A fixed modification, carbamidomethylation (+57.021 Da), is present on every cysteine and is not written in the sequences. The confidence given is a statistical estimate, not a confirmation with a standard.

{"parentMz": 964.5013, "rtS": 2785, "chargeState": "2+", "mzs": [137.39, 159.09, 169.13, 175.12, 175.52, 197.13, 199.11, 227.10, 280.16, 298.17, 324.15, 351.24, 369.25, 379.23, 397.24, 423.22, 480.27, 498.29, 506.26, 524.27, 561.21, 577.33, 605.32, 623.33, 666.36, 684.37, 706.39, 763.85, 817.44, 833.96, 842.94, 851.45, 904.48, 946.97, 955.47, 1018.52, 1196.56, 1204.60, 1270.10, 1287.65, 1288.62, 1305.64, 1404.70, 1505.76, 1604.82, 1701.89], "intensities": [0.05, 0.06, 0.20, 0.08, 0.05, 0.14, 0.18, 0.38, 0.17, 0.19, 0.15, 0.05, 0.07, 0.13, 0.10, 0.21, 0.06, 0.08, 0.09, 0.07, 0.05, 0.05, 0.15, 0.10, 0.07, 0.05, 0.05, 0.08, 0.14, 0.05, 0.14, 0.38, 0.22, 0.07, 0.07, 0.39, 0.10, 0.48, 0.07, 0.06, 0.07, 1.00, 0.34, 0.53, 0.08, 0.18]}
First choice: PEPVTVTWNSGTLTNGVR
How sure: 0.99
Molecular formula: C84H134N24O28
Mass error: +4.2 ppm
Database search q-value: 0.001
Annotation:
ion	m/z
imm(W)	159.09
int. PV-CO	169.13
y1	175.12
int. PV	197.13
a2	199.11
b2	227.10
int. PVT-H2O	280.16
int. PVT	298.17
b3	324.15
int. PVTV	397.24
b4	423.22
int. PVTVT	498.29
b5-H2O	506.26
b5	524.27
b6-H2O	605.32
b6	623.33
b7-H2O	706.39
y8	817.44
y16-NH3²⁺	842.94
y16²⁺	851.45
y9	904.48
p-H2O²⁺	955.47
y10	1018.52
y11	1204.60
y12-H2O	1287.65
y12-NH3	1288.62
y12	1305.64
y13	1404.70
y14	1505.76
y15	1604.82
y16	1701.89

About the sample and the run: For digestion, trypsin was used. Spectra were recorded on Orbitrap Exploris 480 using HCD fragmentation.